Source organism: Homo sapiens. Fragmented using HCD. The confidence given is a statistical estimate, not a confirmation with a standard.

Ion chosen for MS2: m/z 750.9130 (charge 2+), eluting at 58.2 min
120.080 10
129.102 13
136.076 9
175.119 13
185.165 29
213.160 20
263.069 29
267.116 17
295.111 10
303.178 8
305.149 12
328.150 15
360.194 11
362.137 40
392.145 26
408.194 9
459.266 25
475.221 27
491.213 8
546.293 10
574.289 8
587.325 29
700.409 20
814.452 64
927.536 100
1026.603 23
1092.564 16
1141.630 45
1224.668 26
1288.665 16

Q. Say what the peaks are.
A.
175.119	y1 +R
303.178	y2 +Q
459.266	y4 +GV
587.325	y5 +Q
700.409	y6 +I
814.452	y7 +N
927.536	y8 +L
1026.603	y9 +V
1141.630	y10 +D
1288.665	y11 +M(ox)
213.160	b2 +LV
360.194	b3 +M(ox)
475.221	b4 +D
574.289	b5 +V
1224.668	y11-CH4SO
185.165	a2
546.293	a5
263.069	internal-M(ox)D
362.137	internal-VM(ox)D

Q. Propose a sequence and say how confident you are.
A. LVM(ox)DVLNIQGVQR [0.99]

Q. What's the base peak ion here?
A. That peak, m/z 927.536, is y8: the last 8 residues (LNIQGVQR), charge 1+.

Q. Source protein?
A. Cytoplasmic dynein 1 heavy chain 1 (DYNC1H1, Q14204), residues 1587 to 1599.

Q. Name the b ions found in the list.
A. b2, b3, b4 and b5.